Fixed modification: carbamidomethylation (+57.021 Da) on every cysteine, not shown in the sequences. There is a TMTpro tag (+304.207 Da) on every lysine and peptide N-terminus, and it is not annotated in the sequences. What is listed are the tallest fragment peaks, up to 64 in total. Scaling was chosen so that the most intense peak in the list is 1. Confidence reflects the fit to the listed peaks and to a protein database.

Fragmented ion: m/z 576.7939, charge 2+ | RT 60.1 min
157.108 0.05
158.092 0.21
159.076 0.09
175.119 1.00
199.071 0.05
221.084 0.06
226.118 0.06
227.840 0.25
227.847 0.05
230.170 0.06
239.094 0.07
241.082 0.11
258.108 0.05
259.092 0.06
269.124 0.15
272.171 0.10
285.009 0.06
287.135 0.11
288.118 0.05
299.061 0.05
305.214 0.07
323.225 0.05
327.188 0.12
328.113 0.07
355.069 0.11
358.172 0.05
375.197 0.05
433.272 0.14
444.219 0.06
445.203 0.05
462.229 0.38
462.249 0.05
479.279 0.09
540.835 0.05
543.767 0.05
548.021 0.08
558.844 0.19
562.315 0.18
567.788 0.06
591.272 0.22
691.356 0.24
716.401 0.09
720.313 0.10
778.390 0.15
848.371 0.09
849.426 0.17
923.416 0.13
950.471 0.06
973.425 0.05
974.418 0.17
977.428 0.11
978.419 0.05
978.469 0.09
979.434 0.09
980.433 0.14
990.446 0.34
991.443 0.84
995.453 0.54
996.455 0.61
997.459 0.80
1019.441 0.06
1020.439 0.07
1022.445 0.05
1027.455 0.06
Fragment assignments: {"175.12": "y1", "375.20": "y3", "462.23": "y4", "591.27": "y5", "720.31": "y6", "433.27": "b1", "562.32": "b2", "691.36": "b3", "778.39": "b4", "849.43": "b5", "978.47": "b6", "157.11": "y1-H2O", "158.09": "y1-NH3", "287.14": "y2-NH3", "358.17": "y3-NH3", "444.22": "y4-H2O", "445.20": "y4-NH3", "950.47": "a6", "567.79": "precursor-H2O(2+)", "288.12": "internal-ESA", "305.21": "cleaved tag"}
Ranked matches:
  QEESAER 99%
Modifications: only the fixed ones | Molecular formula: C40[13C]7H78N12[15N]2O19 | Share of listed intensity explained: 35% | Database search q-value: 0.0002 | Taxon: Homo sapiens

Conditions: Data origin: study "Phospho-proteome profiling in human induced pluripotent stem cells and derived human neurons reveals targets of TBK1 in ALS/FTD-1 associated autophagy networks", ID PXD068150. Origin (species): Homo sapiens. The study identifies TBK1 phosphorylation targets linked to ALS/FTD by comparing isogenic induced pluripotent stem cell lines with different TBK1 genotypes, both as proliferating stem cells and as induced excitatory neurons. Samples were multiplexed with TMTpro 18-plex labels and analysed by phosphoproteomics normalised to protein abundance. Recorded for this sample: method: TMTpro 18-plex, Orbitrap HCD MS2. The protease here was trypsin. Fragmentation used: HCD.